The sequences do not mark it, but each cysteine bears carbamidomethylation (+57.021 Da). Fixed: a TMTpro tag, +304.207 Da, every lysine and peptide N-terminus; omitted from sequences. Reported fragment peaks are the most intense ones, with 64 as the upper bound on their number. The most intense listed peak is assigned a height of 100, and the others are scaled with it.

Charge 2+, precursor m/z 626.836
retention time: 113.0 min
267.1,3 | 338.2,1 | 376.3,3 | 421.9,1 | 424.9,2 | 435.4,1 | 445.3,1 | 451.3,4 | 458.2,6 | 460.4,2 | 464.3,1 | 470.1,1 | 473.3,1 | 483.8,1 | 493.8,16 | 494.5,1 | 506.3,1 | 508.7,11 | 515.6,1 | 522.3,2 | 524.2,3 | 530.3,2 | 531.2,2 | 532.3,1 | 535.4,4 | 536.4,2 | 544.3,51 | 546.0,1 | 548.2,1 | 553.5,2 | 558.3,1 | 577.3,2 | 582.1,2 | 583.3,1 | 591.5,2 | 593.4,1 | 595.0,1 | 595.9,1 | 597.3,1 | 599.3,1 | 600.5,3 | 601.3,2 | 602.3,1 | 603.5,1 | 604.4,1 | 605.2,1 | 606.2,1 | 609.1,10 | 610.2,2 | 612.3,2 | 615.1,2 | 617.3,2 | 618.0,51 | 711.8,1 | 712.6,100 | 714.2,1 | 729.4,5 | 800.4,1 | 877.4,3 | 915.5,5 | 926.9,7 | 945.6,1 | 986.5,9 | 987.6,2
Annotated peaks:
* 267.1 = y2 +TF
* 524.2 = y4 +WA
* 877.4 = y7 +PQQ
* 376.3 = b1 +A
* 729.4 = b4 +PQQ
* 915.5 = b5 +W
* 986.5 = b6 +A
* 618.0 = precursor-H2O²⁺
* 987.6 = b6 iso1
Candidate sequences:
1. APQQWATF | 99%
Modified residues: only the fixed ones; Chemical formula: C53[13C]7H86N12[15N]2O15; Matched intensity: 23%; From protein: Large ribosomal subunit protein uL13m (MRPL13, Q9BYD1); Residues: 7-14; Protein's organism: Homo sapiens; Peptide ends: one end was not made by the enzyme; Order taken from the database: P2-Q4, T7-F8

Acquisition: Species: Homo sapiens. The study asks which host proteins associate with Zika virus subgenomic flaviviral RNA (sfRNA) during infection. HEK293 cells expressing a BoxB-tagged sfRNA or a control RNA motif together with the BASU biotin ligase were infected with Zika virus or mock-infected, and biotinylated proteins were captured on streptavidin and quantified by isobaric-labelled LC-MS/MS. Sample conditions: strain: HEK293; material: streptavidin pulldown of cell lysate; extract: biotinylated proteins (BASU proximity labelling, streptavidin enrichment); mixed conditions: ZIKV sfRNA-BoxB or control RNA motif, Zika virus or mock infection. Proteolysis was carried out with trypsin. Mass spectrometer: Q Exactive HF. Fragmentation method: CID. Fragments were measured at unit resolution, so match them within 0.5 m/z.